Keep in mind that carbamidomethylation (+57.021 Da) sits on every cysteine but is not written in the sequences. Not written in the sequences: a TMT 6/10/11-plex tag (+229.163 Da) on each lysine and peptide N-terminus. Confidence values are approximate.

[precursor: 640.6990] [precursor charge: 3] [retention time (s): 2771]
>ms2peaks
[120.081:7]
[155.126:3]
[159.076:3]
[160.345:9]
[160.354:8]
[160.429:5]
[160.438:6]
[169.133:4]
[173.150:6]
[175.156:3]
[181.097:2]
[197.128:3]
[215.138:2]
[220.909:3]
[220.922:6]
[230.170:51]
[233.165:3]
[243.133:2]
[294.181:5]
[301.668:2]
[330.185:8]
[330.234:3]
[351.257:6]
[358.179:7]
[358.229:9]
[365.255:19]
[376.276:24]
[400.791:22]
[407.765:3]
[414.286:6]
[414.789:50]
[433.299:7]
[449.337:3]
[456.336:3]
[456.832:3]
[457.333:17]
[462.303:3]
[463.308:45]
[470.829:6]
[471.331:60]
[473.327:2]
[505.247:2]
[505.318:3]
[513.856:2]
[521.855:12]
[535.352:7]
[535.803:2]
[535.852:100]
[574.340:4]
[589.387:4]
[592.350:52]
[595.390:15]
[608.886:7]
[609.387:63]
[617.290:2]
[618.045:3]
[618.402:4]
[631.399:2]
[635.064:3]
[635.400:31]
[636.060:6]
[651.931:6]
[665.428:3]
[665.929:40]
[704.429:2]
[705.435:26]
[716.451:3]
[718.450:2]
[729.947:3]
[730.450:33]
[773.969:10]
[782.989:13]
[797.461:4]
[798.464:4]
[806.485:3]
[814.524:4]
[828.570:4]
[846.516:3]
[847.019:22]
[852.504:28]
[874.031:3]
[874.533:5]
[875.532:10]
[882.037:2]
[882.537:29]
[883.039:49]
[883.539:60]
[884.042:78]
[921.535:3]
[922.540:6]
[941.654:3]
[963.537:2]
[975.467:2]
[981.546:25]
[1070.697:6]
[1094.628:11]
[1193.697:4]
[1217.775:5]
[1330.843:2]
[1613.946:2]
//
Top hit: TM[Oxidation]LDEASIPVLEK
ID confidence: low, 45%
Alternative assignments: NGFSRPPQTLSEK picked at isotope +1 [very low, 15%]; another sequence or form [low, 40%]
The fragments do not clearly separate these candidates.
Peak assignments, assuming the first:
230.170: tag ion
376.276: y(1)
407.765: y(5)++
505.318: y(2)
618.402: y(3)
814.524: y(5)
975.467: b(7)-H2O

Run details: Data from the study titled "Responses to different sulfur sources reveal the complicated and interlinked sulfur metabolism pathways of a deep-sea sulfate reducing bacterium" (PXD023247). Taxon: Oceanidesulfovibrio marinus. Proteins were subjected to digestion with trypsin. Spectra from Q Exactive Plus, fragmentation method HCD.